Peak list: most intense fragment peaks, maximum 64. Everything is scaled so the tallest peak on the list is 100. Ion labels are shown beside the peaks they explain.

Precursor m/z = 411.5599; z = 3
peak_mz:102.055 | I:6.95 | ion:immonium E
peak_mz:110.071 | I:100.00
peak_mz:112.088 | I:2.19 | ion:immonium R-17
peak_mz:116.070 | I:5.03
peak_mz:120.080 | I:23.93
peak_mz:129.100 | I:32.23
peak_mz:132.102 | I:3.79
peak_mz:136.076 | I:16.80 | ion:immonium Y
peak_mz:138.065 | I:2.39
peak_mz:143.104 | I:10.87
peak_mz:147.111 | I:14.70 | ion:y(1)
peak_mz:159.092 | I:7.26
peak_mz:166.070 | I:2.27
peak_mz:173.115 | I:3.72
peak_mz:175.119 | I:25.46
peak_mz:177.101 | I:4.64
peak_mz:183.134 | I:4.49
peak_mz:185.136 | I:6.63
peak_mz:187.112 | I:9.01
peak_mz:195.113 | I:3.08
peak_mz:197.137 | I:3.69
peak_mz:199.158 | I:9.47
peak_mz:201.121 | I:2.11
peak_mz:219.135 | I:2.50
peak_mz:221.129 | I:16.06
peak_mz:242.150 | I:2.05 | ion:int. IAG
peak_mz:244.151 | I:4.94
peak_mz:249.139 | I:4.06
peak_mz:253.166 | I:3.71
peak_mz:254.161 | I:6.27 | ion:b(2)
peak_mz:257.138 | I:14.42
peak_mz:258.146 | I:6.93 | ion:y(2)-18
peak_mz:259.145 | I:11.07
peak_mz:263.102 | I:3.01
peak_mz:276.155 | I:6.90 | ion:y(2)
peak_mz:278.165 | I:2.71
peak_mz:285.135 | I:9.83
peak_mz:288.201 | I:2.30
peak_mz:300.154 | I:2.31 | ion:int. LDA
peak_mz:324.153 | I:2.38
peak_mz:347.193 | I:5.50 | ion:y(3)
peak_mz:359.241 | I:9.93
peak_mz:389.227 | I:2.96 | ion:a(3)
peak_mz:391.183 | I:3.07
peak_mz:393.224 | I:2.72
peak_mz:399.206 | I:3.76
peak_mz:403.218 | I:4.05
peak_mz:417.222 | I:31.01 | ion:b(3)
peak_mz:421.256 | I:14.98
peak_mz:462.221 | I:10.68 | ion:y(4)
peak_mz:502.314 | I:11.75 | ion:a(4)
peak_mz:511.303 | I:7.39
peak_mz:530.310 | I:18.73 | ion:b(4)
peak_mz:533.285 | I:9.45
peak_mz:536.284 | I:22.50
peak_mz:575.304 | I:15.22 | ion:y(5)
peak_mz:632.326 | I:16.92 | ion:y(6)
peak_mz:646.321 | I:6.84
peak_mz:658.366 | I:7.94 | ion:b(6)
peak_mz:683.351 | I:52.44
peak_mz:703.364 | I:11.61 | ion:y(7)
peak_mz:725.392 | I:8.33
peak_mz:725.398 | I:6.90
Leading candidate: RPYIAGLDAEK 99%
Modifications: none
Calculated monoisotopic mass: 1231.6561 Da
Precursor mass error: +1.4 ppm
Residues the ladder does not order: R1-P2

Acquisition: Protein cleavage by trypsin.